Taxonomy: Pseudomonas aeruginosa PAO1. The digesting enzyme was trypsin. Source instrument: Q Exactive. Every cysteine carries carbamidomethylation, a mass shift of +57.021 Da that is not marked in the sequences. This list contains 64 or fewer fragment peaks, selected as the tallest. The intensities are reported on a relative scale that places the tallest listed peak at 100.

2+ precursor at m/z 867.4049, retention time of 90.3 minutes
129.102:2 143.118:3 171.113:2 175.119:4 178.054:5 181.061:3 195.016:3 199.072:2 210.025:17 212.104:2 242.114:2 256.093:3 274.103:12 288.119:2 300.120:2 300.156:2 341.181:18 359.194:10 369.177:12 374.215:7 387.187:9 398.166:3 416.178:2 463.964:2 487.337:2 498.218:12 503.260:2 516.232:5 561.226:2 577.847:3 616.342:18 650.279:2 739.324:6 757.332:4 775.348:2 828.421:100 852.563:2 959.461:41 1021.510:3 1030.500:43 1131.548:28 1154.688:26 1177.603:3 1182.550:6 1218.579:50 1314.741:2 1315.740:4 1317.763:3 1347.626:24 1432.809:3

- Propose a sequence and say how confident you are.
  1) ESGLESTAMPDLEQAR | confident

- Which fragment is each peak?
  828.421: y7, 1218.579: y11, 1030.500: y9, 959.461: y8, 1131.548: y10, 1347.626: y12, 616.342: y5, 369.177: b4-H2O, 274.103: b3, 498.218: b5-H2O, 359.194: a4, 387.187: b4, 374.215: y3, 516.232: b5, 175.119: y1, 757.332: b8-H2O, 256.093: b3-H2O, 143.118: int GL-CO, 503.260: y4, 775.348: b8, 171.113: int GL, 199.072: b2-H2O, 300.156: int GLE